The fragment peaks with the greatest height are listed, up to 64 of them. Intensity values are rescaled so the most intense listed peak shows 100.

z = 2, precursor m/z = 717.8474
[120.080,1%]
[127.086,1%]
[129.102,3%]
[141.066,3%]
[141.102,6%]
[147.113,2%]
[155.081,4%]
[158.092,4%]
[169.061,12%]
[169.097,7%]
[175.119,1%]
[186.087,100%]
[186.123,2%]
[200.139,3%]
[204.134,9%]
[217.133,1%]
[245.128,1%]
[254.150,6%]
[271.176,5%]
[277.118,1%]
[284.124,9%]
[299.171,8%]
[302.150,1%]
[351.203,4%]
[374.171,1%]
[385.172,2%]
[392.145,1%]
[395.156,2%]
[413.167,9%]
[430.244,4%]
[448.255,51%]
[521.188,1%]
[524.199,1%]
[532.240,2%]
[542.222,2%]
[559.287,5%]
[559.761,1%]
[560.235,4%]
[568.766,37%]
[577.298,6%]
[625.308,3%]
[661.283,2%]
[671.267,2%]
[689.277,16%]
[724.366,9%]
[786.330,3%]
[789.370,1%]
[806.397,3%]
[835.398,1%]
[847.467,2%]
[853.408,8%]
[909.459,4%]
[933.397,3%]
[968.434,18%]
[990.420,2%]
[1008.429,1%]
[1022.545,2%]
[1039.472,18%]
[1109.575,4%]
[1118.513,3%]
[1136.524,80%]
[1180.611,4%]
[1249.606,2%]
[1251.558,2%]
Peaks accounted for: 147.113 (y1 +K) | 204.134 (y2 +G) | 351.203 (y3 +F) | 448.255 (y4 +P) | 577.298 (y5 +E) | 724.366 (y6 +F) | 853.408 (y7 +E) | 968.434 (y8 +D) | 1039.472 (y9 +A) | 1136.524 (y10 +P) | 568.766 (y10²⁺) | 1249.606 (y11 +I) | 625.308 (y11²⁺) | 186.087 (b2 +AN) | 299.171 (b3 +I) | 129.102 (y1-H2O) | 186.123 (y2-H2O) | 430.244 (y4-H2O) | 559.287 (y5-H2O) | 835.398 (y7-H2O) | 1118.513 (y10-H2O) | 559.761 (y10-H2O²⁺) | 169.061 (b2-NH3) | 158.092 (a2) | 271.176 (a3) | 141.102 (internal PA-CO) | 169.097 (internal PA) | 217.133 (internal PF-CO) | 245.128 (internal PF) | 277.118 (internal EF) | 284.124 (internal PAD) | 302.150 (internal PFG) | 374.171 (internal FEP) | 392.145 (internal DEF) | 413.167 (internal PADE) | 521.188 (internal DEFE) | 560.235 (internal PADEF) | 689.277 (internal PADEFE) | 120.080 (imm(F))
Sequence: ANIPADEFEPFGK (confident)
Modifications: none
Theoretical neutral mass: 1433.6827 Da
Share of listed intensity explained: 88%
Backbone bonds with an ion: 11 of 12
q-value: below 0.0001
Protein: Formate--tetrahydrofolate ligase (fhs, A0A2D3NBK1)
Position in protein: 23-35
Neutral mass: 1433.680 Da
Stretches of unproven order: A1-N2
Further peaks fit a co-eluting peptide: GPVASIC(+57.02)YQGLLR, 2+, precursor 717.38. Ions: 155.081 (b2) | 175.119 (y1) | 254.150 (b3) | 909.459 (y7) | 1022.545 (y8) | 1109.575 (y9) | 1180.611 (y10)

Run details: Sample organism: Prevotella intermedia ATCC 25611 = DSM 20706. Experimental condition: strain: ATCC 25611. Digestion of the proteins employed trypsin. MS used: Orbitrap Fusion Lumos.